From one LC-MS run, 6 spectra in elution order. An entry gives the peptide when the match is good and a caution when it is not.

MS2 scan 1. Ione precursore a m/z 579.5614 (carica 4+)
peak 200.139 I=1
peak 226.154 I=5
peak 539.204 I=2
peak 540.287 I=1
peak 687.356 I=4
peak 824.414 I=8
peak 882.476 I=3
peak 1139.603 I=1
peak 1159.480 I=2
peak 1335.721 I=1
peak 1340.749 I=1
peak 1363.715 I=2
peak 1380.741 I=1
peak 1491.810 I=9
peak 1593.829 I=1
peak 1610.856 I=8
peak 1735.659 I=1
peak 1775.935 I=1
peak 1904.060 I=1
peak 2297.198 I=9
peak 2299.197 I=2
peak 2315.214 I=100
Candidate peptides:
- RAEQKDRQHTLKHFEHVR, probability 0.60
- something else, probability 0.40
Fragment ions:
540.287 → y4
687.356 → y5
824.414 → y6
1363.715 → b11
1491.810 → b12
1775.935 → b14
1610.856 → b13-H2O
1335.721 → a11
2315.214 → parent

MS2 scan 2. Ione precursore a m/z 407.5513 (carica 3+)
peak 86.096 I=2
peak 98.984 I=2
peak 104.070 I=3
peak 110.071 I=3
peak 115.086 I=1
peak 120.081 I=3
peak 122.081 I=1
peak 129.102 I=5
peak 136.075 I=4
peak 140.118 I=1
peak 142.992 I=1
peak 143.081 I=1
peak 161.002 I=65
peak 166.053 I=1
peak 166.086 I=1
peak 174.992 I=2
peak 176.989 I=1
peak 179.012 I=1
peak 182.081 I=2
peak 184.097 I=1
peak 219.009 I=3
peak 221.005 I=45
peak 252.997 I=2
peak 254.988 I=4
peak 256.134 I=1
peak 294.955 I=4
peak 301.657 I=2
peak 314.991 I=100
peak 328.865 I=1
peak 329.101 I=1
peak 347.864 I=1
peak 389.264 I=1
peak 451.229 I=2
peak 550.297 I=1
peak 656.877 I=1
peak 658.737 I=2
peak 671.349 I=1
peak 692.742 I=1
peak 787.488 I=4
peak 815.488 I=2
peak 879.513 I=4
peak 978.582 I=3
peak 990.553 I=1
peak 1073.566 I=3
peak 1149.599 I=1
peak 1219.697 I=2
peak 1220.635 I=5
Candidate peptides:
- AAREKDVERF, probability 0.90
Fragment ions:
166.086 → y1
451.229 → y3
550.297 → y4
1149.599 → y9
143.081 → b2
671.349 → b6
115.086 → a2
1220.635 → parent
120.081 → immonium F

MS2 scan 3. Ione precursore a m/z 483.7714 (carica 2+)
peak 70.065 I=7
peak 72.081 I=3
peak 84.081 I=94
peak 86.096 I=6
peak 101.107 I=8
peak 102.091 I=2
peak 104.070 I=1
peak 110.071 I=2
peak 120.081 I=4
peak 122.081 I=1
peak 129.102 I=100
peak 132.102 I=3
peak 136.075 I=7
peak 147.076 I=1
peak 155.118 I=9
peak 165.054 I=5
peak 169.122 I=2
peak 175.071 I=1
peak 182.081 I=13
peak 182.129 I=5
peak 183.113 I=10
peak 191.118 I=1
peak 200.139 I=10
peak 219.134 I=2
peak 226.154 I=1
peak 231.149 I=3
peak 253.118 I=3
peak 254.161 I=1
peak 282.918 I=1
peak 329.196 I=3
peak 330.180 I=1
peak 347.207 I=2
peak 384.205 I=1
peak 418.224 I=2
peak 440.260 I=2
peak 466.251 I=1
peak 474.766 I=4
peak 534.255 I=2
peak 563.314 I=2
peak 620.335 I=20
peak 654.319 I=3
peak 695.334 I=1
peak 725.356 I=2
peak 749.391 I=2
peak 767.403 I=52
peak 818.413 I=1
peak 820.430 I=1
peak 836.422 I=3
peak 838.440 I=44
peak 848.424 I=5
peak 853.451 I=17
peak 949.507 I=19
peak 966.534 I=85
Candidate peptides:
- KAFGTRSSL, probability 0.99
Fragment ions:
132.102 → y1
219.134 → y2
563.314 → y5
620.335 → y6
767.403 → y7
384.205 → y7++
838.440 → y8
200.139 → b2
347.207 → b3
418.224 → b8++
749.391 → y7-H2O
820.430 → y8-H2O
182.129 → b2-H2O
183.113 → b2-NH3
329.196 → b3-H2O
330.180 → b3-NH3
818.413 → b8-NH3
101.107 → a1
474.766 → parent-H2O++
966.534 → parent
84.081 → immonium K-NH3
86.096 → immonium L/I
120.081 → immonium F

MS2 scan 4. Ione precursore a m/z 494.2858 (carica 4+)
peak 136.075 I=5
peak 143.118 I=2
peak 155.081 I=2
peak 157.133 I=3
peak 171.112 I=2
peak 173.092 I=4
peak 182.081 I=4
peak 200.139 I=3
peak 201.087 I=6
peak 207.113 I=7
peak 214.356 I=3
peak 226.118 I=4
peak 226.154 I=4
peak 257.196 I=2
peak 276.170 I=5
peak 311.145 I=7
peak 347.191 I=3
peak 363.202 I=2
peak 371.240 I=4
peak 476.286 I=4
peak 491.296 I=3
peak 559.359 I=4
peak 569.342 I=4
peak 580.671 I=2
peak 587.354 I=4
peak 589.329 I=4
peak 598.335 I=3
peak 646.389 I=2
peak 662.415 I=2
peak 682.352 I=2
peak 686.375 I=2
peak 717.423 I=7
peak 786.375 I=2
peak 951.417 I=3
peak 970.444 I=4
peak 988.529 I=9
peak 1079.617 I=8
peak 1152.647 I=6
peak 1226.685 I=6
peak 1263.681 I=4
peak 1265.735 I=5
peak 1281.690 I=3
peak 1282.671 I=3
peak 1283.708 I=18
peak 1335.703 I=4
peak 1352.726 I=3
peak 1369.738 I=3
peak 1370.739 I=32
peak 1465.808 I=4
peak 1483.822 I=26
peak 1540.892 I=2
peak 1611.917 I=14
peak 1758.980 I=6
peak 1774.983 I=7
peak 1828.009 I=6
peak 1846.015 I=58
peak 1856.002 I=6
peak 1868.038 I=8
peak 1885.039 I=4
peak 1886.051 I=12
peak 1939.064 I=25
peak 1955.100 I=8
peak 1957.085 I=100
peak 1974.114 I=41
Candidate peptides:
- KSFKLSGFSFKKNKKEA, probability 0.99
Fragment ions:
347.191 → y3
589.329 → y5
717.423 → y6
1079.617 → y9
1226.685 → y10
1283.708 → y11
1370.739 → y12
1483.822 → y13
1611.917 → y14
1758.980 → y15
1846.015 → y16
363.202 → b3
491.296 → b4
201.087 → y2-H2O
1352.726 → y12-H2O
1465.808 → y13-H2O
1828.009 → y16-H2O
587.354 → b5-NH3
1868.038 → b16-NH3
1974.114 → parent
257.196 → internal KK
276.170 → internal FK
371.240 → internal KKN
476.286 → internal SFKL

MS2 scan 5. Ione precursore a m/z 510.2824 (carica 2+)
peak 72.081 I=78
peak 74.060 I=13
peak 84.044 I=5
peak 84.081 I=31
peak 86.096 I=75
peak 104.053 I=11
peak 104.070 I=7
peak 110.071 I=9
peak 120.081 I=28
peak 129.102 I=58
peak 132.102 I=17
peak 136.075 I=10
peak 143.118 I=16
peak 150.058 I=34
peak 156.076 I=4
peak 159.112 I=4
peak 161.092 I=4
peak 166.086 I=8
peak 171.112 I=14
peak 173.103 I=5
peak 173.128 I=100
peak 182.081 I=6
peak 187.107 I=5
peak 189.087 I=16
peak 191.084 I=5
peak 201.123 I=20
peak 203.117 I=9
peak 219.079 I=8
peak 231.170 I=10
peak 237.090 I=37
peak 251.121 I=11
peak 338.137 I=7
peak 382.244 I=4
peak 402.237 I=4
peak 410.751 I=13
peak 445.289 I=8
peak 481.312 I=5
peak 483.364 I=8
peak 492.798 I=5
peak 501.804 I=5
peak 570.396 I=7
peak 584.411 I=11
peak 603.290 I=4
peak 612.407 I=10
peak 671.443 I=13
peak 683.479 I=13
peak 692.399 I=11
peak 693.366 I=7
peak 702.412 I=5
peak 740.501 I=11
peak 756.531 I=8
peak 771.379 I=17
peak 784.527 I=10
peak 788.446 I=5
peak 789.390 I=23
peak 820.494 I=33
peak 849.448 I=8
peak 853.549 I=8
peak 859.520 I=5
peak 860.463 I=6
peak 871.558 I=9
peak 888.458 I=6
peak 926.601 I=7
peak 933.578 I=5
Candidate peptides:
- VAM(ox)ERVSVL, probability 0.99
Fragment ions:
132.102 → y1
231.170 → y2
702.412 → y6
849.448 → y7
171.112 → b2
603.290 → b5
789.390 → b7
888.458 → b8
771.379 → b7-H2O
143.118 → a2
860.463 → a8
72.081 → immonium V
84.044 → immonium E-H2O
86.096 → immonium L/I
104.053 → immonium M

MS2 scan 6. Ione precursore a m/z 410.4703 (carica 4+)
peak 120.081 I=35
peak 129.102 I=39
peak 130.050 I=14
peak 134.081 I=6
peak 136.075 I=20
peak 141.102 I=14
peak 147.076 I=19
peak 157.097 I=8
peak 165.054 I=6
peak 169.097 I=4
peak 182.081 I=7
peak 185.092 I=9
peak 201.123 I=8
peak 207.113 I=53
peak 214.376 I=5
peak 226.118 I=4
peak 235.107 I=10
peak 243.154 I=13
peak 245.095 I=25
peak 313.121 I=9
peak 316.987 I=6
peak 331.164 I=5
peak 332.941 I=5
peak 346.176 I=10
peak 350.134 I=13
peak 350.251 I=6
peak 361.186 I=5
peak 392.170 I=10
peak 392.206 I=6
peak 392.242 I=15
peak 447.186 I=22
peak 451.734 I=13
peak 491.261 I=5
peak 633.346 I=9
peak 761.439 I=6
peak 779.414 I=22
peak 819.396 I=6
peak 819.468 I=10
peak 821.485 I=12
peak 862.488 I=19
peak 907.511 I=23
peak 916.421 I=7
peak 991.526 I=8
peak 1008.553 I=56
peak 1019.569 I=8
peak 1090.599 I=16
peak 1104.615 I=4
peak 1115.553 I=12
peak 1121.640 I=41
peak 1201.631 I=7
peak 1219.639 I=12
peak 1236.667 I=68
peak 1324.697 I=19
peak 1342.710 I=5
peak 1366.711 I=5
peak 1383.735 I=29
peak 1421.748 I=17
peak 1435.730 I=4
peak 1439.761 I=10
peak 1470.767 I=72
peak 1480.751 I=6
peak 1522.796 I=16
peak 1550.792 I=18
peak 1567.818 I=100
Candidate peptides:
- APSFDITKFRSNKQ, probability 0.99
Fragment ions:
147.076 → y1
779.414 → y6
907.511 → y7
1008.553 → y8
1121.640 → y9
1236.667 → y10
1383.735 → y11
1470.767 → y12
1567.818 → y13
169.097 → b2
130.050 → y1-NH3
991.526 → y8-NH3
1104.615 → y9-NH3
1219.639 → y10-NH3
1366.711 → y11-NH3
1550.792 → y13-NH3
141.102 → a2
157.097 → internal PS-CO
185.092 → internal PS
207.113 → internal SF-CO
235.107 → internal SF
350.134 → internal SFD
447.186 → internal PSFD
120.081 → immonium F

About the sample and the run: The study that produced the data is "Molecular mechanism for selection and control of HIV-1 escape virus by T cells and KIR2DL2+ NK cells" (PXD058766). Species in the dataset: Homo sapiens and Human immunodeficiency virus 1. Sample details: strain: CD4.221-C*12:02; material: B lymphoblastoid cells; treatment: HIV-1 NL4-3 infection; genotype: virus wild type; time: 3 days post infection; extract: HLA class I peptides (W6/32 immunoprecipitation); fraction: odd fraction pool. No protease was used to prepare these peptides. Mass spectrometer used: Q Exactive HF.